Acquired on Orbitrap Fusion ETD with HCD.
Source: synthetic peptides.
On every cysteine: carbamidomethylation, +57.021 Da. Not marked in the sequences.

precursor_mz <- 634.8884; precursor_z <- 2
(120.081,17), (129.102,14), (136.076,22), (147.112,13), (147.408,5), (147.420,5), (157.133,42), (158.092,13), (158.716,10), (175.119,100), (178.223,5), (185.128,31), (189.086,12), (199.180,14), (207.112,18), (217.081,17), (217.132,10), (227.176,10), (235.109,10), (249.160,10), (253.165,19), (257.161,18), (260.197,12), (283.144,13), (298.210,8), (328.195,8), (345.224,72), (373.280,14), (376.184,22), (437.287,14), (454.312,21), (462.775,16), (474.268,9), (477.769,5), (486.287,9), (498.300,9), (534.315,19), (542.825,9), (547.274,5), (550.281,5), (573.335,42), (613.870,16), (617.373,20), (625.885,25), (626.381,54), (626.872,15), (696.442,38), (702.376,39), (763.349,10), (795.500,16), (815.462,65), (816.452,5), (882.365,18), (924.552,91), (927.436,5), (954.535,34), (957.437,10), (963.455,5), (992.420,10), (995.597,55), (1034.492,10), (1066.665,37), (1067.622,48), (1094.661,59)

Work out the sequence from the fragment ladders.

The 2+ precursor at m/z 634.8884 corresponds to a neutral mass of 1267.762 Da.

Beginning at water plus a proton (19.018), read the y ions from the C-terminus:
y1 175.119: +156.101 = R
y3 345.224: +170.105 = perhaps A + V, or G + L/I (order unknown)
y4 474.268: +129.044 = E
y5 573.335: +99.067 = V
y6 702.376: +129.041 = E
y7 815.462: +113.086 = L/I
Remaining mass between the last y ion and MH+: 453.31 = an unread stretch

The b-ion series, read from the N-terminus, with a start of 1.007 (one proton):
b2 185.128: +184.121 = perhaps A + L/I (order unknown)
b3 298.210: +113.082 = L/I
b4 454.312: +156.102 = R
b6 696.442: +242.130 = perhaps E + L/I, or K + N (order unknown)
b7 795.500: +99.058 = V
b8 924.552: +129.052 = E
b9 995.597: +71.045 = A
b10 1094.661: +99.064 = V
Spacing between the final b ion and MH+ minus water: 156.10 = R

Together the steps give [gap 184.121]LRLEVEAVR, with each open stretch written as its mass. Any L could be I.

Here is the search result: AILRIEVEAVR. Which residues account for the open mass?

184.121 = AI (calculated 184.121)
Its calculated mass is 1267.761 Da, and the precursor gives 1267.762.

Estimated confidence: high, 99%
Fragment annotation: a2+ 157.133; y1-NH3+ 158.092; y1+ 175.119; b2+ 185.128; int IL-CO 199.180; int IL 227.176; y2-NH3+ 257.161; b3+ 298.210; y3-NH3+ 328.195; y3+ 345.224; b4-NH3+ 437.287; b4+ 454.312; b8++ 462.775; y4+ 474.268; y8-NH3++ 477.769; y8++ 486.287; b9++ 498.300; y9-NH3++ 534.315; y9++ 542.825; y5+ 573.335; precursor-H2O++ 625.885; precursor-NH3++ 626.381; precursor-NH3++ 13C 626.872; b6+ 696.442; y6+ 702.376; b7+ 795.500; y7+ 815.462; y7+ 13C 816.452; b8+ 924.552; y8-NH3+ 954.535; b9+ 995.597; a10+ 1066.665; y9-NH3+ 1067.622; b10+ 1094.661